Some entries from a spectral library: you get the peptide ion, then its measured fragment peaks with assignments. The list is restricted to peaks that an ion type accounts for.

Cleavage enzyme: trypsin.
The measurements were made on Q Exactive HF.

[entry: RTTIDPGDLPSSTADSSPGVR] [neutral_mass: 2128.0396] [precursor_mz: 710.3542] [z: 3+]
Mass|INTENSITY|assignment
129.102|42|int GV-CO
145.097|10|int TA-CO
155.081|9|int PG
157.097|13|int GV
167.081|9|int PS-H2O
173.092|9|int TA
175.119|29|y1+
185.092|13|int PS
270.106|21|int DPG
411.235|14|y4-NH3+
428.261|17|y4+
587.314|96|b5+
602.325|38|y6+
717.355|30|y7+
788.389|28|y8+
856.414|100|b8+
889.443|18|y9+
969.496|37|b9+
976.472|12|y10+
1063.496|17|y11+
1160.554|22|y12+
END
Confidence: very high, 99%

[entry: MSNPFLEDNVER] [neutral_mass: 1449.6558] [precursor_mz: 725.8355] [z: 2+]
Mass|INTENSITY|assignment
120.081|51|imm(F)
175.119|63|y1+
191.085|14|a2+
201.068|18|b2-H2O+
202.084|10|int SN
212.104|14|int NP
217.134|66|int PF-CO
219.079|23|b2+
245.128|45|int PF
304.165|11|y2+
315.112|27|b3-H2O+
333.123|12|b3+
358.211|10|int PFL
500.249|11|y4-NH3+
517.276|72|y4+
632.300|40|y5+
743.336|20|y6-H2O+
761.345|80|y6+
874.428|100|y7+
1021.498|53|y8+
1118.547|90|y9+
END
Confidence: very high, 99%